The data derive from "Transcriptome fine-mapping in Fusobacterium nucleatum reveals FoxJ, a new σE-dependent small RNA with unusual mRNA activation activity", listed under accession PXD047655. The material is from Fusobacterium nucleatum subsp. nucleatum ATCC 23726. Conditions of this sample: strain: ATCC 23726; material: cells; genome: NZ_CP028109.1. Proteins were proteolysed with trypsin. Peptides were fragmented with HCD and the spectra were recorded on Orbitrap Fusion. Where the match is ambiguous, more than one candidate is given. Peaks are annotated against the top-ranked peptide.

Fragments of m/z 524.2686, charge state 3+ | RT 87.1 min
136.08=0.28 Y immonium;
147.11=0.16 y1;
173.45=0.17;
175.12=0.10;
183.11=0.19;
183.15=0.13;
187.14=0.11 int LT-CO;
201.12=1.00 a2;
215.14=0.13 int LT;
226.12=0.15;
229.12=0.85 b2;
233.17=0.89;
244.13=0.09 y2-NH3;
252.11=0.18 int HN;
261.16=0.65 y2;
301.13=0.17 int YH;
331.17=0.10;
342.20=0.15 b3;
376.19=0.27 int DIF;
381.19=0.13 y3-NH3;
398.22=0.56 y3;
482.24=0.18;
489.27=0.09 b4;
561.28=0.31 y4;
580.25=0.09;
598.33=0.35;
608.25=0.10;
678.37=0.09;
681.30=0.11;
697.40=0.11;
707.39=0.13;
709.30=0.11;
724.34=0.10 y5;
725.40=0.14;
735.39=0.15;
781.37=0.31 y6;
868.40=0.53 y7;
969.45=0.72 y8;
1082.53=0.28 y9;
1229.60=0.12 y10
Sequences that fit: {"IDIFLTSGYYHNK": 0.99}
Modified residues: none; Molecular formula: C74H107N17O21; Mass error: +0.8 ppm; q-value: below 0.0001; From protein: TonB-dependent receptor plug domain protein (HMPREF0397_0113, D5RA78); Location: 287-299; Protein's organism: Fusobacterium nucleatum; Neutral mass: 1569.784 Da